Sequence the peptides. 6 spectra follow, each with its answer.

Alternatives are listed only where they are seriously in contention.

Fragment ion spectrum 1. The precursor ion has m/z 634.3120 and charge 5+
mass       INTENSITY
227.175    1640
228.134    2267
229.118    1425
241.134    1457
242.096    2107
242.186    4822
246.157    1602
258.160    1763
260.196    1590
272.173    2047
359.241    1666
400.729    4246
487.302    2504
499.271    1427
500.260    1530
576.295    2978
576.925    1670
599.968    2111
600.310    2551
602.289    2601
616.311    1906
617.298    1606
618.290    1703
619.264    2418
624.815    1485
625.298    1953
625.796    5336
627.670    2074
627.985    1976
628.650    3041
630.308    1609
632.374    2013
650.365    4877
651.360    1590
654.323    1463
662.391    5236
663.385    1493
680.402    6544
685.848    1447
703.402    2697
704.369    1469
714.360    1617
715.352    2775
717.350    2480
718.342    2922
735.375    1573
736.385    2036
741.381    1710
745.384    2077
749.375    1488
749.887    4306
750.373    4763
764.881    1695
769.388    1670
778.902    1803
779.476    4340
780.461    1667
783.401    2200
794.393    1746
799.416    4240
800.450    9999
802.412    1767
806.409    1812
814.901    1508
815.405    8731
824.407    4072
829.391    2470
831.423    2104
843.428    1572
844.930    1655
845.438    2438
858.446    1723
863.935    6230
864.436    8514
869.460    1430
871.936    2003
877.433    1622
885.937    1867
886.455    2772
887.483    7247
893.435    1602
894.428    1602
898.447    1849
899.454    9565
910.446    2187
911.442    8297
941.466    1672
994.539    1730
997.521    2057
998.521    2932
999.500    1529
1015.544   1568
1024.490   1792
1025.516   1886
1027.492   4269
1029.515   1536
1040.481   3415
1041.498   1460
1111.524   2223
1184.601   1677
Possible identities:
1. VQHLALHAFHNTEVEAMQAESC(+71.04)YQLAR, secure
Theoretical neutral mass: 3166.5077 Da
Organism: Homo sapiens
Neutral mass: 3166.524 Da
Matched peaks:
| m/z | ion |
|---|---|
| 228.13 | b2 |
| 246.16 | y2 |
| 359.24 | y3 |
| 487.30 | y4 |
| 500.26 | b13+++ |
| 576.30 | b15+++ |
| 599.97 | b16+++ |
| 650.37 | y5 |
| 662.39 | b6 |
| 741.38 | b13-NH3++ |
| 749.89 | b13++ |
| 799.42 | b14++ |
| 824.41 | y6 |
| 863.94 | b15++ |
| 864.44 | b15++ isotope |
| 893.44 | y7-H2O |
| 894.43 | b23+++ |
| 899.45 | b16++ |
| 911.44 | y7 |
| 1040.48 | y8 |
| 1111.52 | y9 |

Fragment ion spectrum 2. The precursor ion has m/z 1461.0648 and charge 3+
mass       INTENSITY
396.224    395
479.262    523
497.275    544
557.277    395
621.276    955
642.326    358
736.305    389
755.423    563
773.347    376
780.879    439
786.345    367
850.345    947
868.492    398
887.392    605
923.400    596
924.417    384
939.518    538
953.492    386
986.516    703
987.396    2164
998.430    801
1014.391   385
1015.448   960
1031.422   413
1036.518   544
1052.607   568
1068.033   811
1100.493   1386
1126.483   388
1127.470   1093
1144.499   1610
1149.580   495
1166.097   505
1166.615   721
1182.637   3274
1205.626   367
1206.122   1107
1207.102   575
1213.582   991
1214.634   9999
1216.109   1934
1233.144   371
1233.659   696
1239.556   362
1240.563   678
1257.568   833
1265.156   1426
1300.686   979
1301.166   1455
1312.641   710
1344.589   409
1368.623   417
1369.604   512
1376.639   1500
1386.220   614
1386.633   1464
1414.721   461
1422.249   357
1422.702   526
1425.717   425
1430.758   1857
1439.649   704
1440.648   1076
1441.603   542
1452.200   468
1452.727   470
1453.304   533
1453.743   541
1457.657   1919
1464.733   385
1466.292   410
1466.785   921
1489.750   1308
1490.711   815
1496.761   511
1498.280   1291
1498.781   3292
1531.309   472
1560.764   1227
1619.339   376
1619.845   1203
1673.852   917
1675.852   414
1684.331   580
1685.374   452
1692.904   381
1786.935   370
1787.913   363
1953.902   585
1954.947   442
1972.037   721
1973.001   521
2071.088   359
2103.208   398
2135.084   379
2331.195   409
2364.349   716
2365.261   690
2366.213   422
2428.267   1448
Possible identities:
1. LLDQC(+71.04)ENQELEAPGGIATPPVYGQLLALYLLHNDM(+15.99)NNAR, secure
Theoretical neutral mass: 4380.1519 Da
Organism: Homo sapiens
Neutral mass: 4380.173 Da
Matched peaks:
| m/z | ion |
|---|---|
| 396.22 | internal PGGIA |
| 497.28 | internal PGGIAT |
| 557.28 | y5-CH4SO |
| 621.28 | y5 |
| 642.33 | internal PPVYGQ |
| 736.31 | y6 |
| 773.35 | b6 |
| 780.88 | y13++ |
| 786.35 | y7-CH4SO |
| 850.35 | y7 |
| 887.39 | b7 |
| 986.52 | y17++ |
| 987.40 | y8 |
| 998.43 | b8-NH3 |
| 1015.45 | b8 |
| 1068.03 | y18++ |
| 1100.49 | y9 |
| 1126.48 | b9-H2O |
| 1127.47 | b9-NH3 |
| 1144.50 | b9 |
| 1149.58 | y10-CH4SO |
| 1166.10 | y20++ |
| 1205.63 | y21-H2O++ |
| 1206.12 | y21-NH3++ |
| 1213.58 | y10 |
| 1214.63 | y21++ |
| 1239.56 | b10-H2O |
| 1240.56 | b10-NH3 |
| 1257.57 | b10 |
| 1265.16 | y22++ |
| 1300.69 | y23++ |
| 1312.64 | y11-CH4SO |
| 1368.62 | b11-H2O |
| 1369.60 | b11-NH3 |
| 1376.64 | y11 |
| 1386.63 | b11 |
| 1425.72 | y12-CH4SO |
| 1439.65 | b12-H2O |
| 1440.65 | b12-NH3 |
| 1453.74 | y27-H2O++ |
| 1457.66 | b12 |
| 1489.75 | y12 |
| 1496.76 | y13-CH4SO |
| 1498.28 | y28++ |
| 1498.78 | y28++ isotope |
| 1560.76 | y13 |
| 1619.34 | y30++ |
| 1619.85 | y30++ isotope |
| 1673.85 | y14 |
| 1786.94 | y15 |
| 1953.90 | b18 |
| 1954.95 | y17-NH3 |
| 1972.04 | y17 |
| 2071.09 | y18-CH4SO |
| 2135.08 | y18 |
| 2331.20 | y20 |
| 2428.27 | y21 |

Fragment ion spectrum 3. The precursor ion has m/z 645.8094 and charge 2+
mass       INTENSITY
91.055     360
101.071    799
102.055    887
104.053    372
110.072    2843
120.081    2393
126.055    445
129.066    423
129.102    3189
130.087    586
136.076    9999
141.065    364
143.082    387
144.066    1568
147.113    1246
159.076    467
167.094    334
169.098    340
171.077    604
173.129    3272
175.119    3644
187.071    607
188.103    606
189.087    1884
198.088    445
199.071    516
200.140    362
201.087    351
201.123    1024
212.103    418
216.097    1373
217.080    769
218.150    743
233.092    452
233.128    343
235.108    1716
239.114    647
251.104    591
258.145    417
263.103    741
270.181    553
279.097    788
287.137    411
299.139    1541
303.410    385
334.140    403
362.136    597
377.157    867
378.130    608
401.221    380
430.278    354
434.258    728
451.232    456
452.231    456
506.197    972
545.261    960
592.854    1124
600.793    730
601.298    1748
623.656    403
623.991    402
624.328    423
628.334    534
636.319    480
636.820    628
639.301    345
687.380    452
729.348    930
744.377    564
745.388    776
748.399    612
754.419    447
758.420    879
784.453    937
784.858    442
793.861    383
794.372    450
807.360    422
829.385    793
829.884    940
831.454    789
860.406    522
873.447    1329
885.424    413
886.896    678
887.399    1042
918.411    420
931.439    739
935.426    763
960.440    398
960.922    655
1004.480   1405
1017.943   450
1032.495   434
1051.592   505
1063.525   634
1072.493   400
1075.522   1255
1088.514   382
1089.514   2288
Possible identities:
1. NTAMDAQEALAR, probable
Theoretical neutral mass: 1289.6034 Da
Organism: Homo sapiens
Neutral mass: 1289.604 Da
Matched peaks:
| m/z | ion |
|---|---|
| 101.07 | immonium Q |
| 102.06 | immonium E |
| 104.05 | immonium M |
| 175.12 | y1 |
| 188.10 | a2 |
| 198.09 | b2-H2O |
| 199.07 | b2-NH3 |
| 216.10 | b2 |
| 287.14 | b3 |
| 430.28 | y4 |
| 687.38 | y6 |
| 758.42 | y7 |
| 873.45 | y8 |
| 1004.48 | y9 |
| 1075.52 | y10 |

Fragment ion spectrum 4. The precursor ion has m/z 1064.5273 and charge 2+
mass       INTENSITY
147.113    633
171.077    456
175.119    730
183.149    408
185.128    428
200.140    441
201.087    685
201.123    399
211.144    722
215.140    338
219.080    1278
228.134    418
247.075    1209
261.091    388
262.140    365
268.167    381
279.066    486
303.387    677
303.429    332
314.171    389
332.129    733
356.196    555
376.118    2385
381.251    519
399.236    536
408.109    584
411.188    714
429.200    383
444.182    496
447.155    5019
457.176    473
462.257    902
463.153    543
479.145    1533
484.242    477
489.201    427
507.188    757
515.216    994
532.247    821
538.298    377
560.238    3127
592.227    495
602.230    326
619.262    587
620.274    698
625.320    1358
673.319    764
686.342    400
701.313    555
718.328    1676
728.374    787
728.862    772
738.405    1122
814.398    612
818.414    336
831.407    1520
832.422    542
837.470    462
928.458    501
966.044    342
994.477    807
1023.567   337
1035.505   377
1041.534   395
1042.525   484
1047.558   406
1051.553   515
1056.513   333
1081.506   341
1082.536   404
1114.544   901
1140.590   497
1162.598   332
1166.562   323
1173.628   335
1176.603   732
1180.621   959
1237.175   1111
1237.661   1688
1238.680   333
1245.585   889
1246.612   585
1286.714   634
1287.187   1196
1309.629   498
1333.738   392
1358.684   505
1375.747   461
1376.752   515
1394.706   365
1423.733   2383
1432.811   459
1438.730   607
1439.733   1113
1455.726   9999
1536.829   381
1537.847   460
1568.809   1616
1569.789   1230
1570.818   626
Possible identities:
1. DMEALLPLM(+15.99)NM(+15.99)VIYSIDK, secure
Theoretical neutral mass: 2127.0302 Da
Organism: Homo sapiens
Neutral mass: 2127.040 Da
Matched peaks:
| m/z | ion |
|---|---|
| 147.11 | y1 |
| 219.08 | a2 |
| 247.08 | b2 |
| 262.14 | y2 |
| 314.17 | internal EAL |
| 332.13 | internal MEA |
| 376.12 | b3 |
| 447.16 | b4 |
| 462.26 | y4 |
| 532.25 | a5 |
| 560.24 | b5 |
| 619.26 | internal PLM(+15.99)NM(+15.99) |
| 625.32 | y5 |
| 673.32 | b6 |
| 718.33 | internal PLM(+15.99)NM(+15.99)V |
| 738.41 | y6 |
| 837.47 | y7 |
| 1245.59 | y10 |
| 1358.68 | y11 |
| 1439.73 | b13-CH4SO |
| 1455.73 | y12 |
| 1568.81 | y13 |

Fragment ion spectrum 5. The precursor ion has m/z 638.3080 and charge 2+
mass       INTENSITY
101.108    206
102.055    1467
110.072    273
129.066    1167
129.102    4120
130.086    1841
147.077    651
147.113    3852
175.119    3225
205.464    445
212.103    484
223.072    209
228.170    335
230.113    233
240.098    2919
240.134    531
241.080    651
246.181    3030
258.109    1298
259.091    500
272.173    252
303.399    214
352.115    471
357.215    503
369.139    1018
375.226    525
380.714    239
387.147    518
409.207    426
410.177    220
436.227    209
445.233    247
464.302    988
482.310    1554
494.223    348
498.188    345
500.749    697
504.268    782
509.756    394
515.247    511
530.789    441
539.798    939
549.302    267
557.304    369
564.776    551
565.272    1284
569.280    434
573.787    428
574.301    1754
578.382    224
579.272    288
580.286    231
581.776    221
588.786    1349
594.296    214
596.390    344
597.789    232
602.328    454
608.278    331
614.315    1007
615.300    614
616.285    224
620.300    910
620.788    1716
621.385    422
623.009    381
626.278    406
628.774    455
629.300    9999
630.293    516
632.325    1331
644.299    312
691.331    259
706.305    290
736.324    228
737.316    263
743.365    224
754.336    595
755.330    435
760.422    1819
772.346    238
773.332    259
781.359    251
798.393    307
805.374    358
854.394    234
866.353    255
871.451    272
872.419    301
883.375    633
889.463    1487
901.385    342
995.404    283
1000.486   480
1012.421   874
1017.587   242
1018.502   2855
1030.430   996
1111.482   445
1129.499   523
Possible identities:
1. EQEEKQEEVK, secure
Theoretical neutral mass: 1274.5990 Da
Organism: Homo sapiens
Neutral mass: 1274.601 Da
Matched peaks:
| m/z | ion |
|---|---|
| 101.11 | immonium K |
| 102.06 | a1 |
| 129.10 | y1-H2O |
| 130.09 | y1-NH3 |
| 147.11 | y1 |
| 228.17 | y2-H2O |
| 230.11 | a2 |
| 240.10 | b2-H2O |
| 241.08 | b2-NH3 |
| 246.18 | y2 |
| 258.11 | b2 |
| 259.09 | internal EE |
| 357.22 | y3-H2O |
| 369.14 | b3-H2O |
| 375.23 | y3 |
| 380.71 | y6++ |
| 387.15 | b3 |
| 436.23 | y7-H2O++ |
| 445.23 | y7++ |
| 498.19 | b4-H2O |
| 500.75 | y8-H2O++ |
| 504.27 | y4 |
| 509.76 | y8++ |
| 515.25 | internal QEEK |
| 564.78 | y9-H2O++ |
| 565.27 | y9-NH3++ |
| 573.79 | y9++ |
| 614.32 | y5-H2O |
| 615.30 | y5-NH3 |
| 626.28 | b5-H2O |
| 629.30 | p-H2O++ |
| 632.33 | y5 |
| 644.30 | b5 |
| 754.34 | b6-H2O |
| 755.33 | b6-NH3 |
| 760.42 | y6 |
| 772.35 | b6 |
| 871.45 | y7-H2O |
| 883.38 | b7-H2O |
| 889.46 | y7 |
| 901.39 | b7 |
| 1000.49 | y8-H2O |
| 1012.42 | b8-H2O |
| 1018.50 | y8 |
| 1030.43 | b8 |
| 1111.48 | b9-H2O |
| 1129.50 | b9 |

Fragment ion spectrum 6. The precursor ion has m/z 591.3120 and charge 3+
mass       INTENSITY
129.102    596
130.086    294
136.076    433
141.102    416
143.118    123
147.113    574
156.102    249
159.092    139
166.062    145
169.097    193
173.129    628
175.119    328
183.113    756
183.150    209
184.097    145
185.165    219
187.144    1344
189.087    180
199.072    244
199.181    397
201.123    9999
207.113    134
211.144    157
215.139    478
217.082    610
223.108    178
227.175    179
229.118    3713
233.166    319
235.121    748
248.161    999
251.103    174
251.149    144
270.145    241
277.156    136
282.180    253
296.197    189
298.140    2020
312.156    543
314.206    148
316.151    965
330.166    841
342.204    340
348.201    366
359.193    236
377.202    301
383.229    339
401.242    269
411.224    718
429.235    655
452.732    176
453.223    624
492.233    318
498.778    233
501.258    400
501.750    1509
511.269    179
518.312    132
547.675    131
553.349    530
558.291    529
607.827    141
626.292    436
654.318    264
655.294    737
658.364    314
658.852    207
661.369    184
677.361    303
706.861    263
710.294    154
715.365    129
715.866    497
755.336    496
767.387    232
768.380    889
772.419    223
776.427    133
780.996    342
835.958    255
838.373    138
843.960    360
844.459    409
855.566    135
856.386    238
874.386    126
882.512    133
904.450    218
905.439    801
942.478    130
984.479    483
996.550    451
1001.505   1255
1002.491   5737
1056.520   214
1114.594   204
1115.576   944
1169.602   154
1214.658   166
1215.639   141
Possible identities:
1. DLLDTVLPHLYNETK isolated at M+1, probable
Theoretical neutral mass: 1769.9200 Da
Neutral mass: 1770.914 Da (M+1 peak)
Matched peaks:
| m/z | ion |
|---|---|
| 129.10 | y1-H2O |
| 130.09 | y1-NH3 |
| 136.08 | immonium Y |
| 147.11 | y1 |
| 201.12 | a2 |
| 229.12 | b2 |
| 248.16 | y2 |
| 298.14 | internal DTV-H2O |
| 312.16 | internal LDT-H2O |
| 314.21 | a3 |
| 316.15 | internal DTV |
| 330.17 | internal LDT |
| 342.20 | b3 |
| 348.20 | internal LPH |
| 359.19 | y3-H2O |
| 377.20 | y3 |
| 429.24 | internal LDTV |
| 452.73 | y7++ |
| 501.26 | y8++ |
| 511.27 | internal PHLY |
| 654.32 | y5 |
| 706.86 | y12-NH3++ |
| 715.37 | y12++ |
| 715.87 | y12++ isotope |
| 767.39 | y6 |
| 904.45 | y7 |
| 984.48 | y8-NH3 |
| 1001.51 | y8 |
| 1114.59 | y9 |

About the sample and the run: The biological source of the sample is Homo sapiens. Cleavage enzyme: trypsin. The peptide ions were fragmented by HCD; the mass spectrometer was Q Exactive HF.